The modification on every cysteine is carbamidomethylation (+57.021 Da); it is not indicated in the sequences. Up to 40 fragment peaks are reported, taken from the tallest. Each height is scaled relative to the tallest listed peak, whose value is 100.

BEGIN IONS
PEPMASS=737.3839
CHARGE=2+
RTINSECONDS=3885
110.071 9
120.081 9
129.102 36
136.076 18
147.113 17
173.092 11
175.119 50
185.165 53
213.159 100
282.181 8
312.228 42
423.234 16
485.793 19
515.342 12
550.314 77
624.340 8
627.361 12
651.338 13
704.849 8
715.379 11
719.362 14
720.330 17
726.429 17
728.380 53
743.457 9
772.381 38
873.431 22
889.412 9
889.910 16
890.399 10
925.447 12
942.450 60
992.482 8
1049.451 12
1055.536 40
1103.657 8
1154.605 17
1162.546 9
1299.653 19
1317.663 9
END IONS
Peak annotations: nothing assigned
Assignment: unidentified
Precursor neutral mass: 1472.753 Da

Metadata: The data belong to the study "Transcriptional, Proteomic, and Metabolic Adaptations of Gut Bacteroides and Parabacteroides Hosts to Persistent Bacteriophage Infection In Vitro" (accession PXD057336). Digestion was done with trypsin. Fragmentation by HCD; spectra measured on Orbitrap Exploris 480.